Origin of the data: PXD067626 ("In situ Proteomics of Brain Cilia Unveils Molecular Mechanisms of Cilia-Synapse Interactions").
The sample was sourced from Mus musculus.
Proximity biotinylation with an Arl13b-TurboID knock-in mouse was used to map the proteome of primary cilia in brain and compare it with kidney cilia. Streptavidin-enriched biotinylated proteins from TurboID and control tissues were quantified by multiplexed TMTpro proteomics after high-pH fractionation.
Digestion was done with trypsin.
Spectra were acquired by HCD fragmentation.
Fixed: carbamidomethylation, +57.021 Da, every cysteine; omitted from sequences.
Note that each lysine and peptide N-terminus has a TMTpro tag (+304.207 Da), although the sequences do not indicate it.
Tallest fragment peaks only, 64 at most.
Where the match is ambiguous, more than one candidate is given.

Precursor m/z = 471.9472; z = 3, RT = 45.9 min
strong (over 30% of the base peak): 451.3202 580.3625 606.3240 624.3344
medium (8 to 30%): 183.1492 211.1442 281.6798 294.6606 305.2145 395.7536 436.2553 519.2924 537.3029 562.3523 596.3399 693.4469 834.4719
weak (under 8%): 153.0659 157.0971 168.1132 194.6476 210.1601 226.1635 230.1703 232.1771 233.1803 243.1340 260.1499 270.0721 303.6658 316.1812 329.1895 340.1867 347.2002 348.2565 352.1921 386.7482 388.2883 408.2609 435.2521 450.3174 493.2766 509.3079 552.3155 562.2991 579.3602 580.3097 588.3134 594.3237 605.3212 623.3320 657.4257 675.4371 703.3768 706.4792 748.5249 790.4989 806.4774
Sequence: MTSPLEK (99%)
PTMs: only the fixed ones
Error: +0.2 ppm
Matched intensity: 86%
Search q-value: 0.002
Species: Mus musculus
Precursor neutral mass: 1412.820 Da
Peak identities:
451.3202	y1
226.1635	y1++
580.3625	y2
693.4469	y3
790.4989	y4
395.7536	y4++
436.2553	b1
537.3029	b2
624.3344	b3
834.4719	b5
562.3523	y2-H2O
281.6798	y2-H2O++
675.4371	y3-H2O
386.7482	y4-H2O++
519.2924	b2-H2O
606.3240	b3-H2O
703.3768	b4-H2O
408.2609	a1
509.3079	a2
596.3399	a3
806.4774	a5
183.1492	int(PL-CO)
211.1442	int(PL)
243.1340	int(LE)
340.1867	int(PLE)
305.2145	whole tag